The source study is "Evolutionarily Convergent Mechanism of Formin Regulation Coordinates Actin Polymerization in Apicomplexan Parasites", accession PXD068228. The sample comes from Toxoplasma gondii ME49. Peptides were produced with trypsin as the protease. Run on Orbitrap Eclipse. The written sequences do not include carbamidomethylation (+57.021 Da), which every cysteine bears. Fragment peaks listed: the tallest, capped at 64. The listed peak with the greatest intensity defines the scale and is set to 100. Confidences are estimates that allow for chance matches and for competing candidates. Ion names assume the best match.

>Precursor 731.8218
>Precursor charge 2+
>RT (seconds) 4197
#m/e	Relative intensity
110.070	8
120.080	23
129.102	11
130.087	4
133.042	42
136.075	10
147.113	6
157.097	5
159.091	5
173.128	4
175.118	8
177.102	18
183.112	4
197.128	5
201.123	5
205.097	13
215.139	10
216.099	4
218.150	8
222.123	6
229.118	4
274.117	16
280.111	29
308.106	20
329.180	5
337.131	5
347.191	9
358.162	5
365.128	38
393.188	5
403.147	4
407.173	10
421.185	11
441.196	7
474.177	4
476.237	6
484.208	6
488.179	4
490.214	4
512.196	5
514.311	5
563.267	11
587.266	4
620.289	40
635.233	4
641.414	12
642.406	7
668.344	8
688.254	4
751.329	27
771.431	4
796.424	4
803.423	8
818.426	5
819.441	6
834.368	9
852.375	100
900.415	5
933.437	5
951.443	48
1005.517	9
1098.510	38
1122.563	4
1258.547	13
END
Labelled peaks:
  147.113 y1
  218.150 y2
  347.191 y3
  476.237 y4
  563.267 y5
  620.289 y6
  751.329 y7
  852.375 y8
  951.443 y9
  1098.510 y10
  1258.547 y11
  205.097 b2
  365.128 b3
  512.196 b4
  129.102 y1-18
  130.087 y1-17
  201.123 y2-17
  329.180 y3-18
  834.368 y8-18
  933.437 y9-18
  177.102 a2
  337.131 a3
  280.111 int. FC-28
  308.106 int. FC
  403.147 int. GSEE
  407.173 int. CFV
  120.080 immonium F
  133.042 immonium C(cam)
Putative peptide: GFCFVTMGSEEAK
ID confidence: almost certain, 99%
Other candidates: -
PTMs: only the fixed ones
Monoisotopic mass: 1461.6268 Da
Share of listed intensity explained: 71%
Protein: RNA recognition motif-containing protein (TGME49_265530, A0A125YR63)
Location: 151-163
Species: Toxoplasma gondii